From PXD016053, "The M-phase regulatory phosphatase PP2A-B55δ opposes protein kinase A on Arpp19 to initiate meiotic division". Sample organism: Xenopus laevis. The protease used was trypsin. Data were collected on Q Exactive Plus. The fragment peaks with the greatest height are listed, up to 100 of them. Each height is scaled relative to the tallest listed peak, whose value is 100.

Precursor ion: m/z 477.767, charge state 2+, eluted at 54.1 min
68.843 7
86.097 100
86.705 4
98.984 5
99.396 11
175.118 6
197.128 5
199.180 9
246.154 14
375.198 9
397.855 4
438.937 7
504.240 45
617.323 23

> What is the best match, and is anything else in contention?
[-17.0265]-QLLIEEAR (confidence 99%)

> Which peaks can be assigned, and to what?
175.118 = y1, 246.154 = y2, 375.198 = y3, 504.240 = y4, 617.323 = y5, 197.128 = a2, 86.097 = immonium L/I

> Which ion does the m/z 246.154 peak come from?
Peak at m/z 246.154, assigned y2: the last 2 residues (AR), charge 1+.

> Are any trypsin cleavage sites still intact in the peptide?
Missed cleavages: none.